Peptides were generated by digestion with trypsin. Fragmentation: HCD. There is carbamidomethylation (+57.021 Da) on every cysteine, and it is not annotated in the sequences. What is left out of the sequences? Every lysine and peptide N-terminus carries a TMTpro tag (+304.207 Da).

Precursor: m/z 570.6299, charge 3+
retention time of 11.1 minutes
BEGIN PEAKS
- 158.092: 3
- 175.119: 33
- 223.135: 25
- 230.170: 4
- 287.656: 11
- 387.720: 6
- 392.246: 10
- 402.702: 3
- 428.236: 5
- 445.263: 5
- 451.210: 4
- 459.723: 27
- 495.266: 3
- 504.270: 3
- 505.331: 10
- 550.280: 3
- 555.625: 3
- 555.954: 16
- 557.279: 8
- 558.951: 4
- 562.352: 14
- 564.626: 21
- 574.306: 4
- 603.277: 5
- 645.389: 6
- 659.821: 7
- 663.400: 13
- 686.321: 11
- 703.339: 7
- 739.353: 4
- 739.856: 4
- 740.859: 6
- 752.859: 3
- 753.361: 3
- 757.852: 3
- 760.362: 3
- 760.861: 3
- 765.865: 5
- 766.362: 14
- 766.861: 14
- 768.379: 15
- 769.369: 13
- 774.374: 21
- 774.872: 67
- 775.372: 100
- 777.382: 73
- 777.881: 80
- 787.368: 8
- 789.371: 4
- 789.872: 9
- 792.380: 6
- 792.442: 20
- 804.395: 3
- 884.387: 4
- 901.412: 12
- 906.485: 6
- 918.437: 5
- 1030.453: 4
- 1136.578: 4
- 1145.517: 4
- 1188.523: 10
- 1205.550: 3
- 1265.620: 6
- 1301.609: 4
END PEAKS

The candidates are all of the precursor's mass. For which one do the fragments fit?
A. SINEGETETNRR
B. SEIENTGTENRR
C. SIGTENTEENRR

Option C. b and y ions matched: 10 for A, 10 for B and 21 for C.

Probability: 99%
Fragment ions: 158.09 (y(1)-NH3) | 175.12 (y(1)) | 223.14 (y(3) 2+) | 287.66 (y(4) 2+) | 392.25 (b(1)) | 402.70 (y(6) 2+) | 428.24 (y(3)-NH3) | 445.26 (y(3)) | 451.21 (y(7)-NH3 2+) | 459.72 (y(7) 2+) | 505.33 (b(2)) | 557.28 (y(4)-NH3) | 562.35 (b(3)) | 564.63 (prec-H2O 3+) | 574.31 (y(4)) | 603.28 (y(10) 2+) | 645.39 (b(4)-H2O) | 659.82 (y(11) 2+) | 663.40 (b(4)) | 686.32 (y(5)-NH3) | 768.38 (b(11) 2+) | 787.37 (y(6)-NH3) | 792.44 (b(5)) | 804.40 (y(6)) | 901.41 (y(7)-NH3) | 906.49 (b(6)) | 918.44 (y(7)) | 1030.45 (y(8)-NH3) | 1136.58 (b(8)) | 1188.52 (y(10)-NH3) | 1205.55 (y(10)) | 1265.62 (b(9)) | 1301.61 (y(11)-NH3)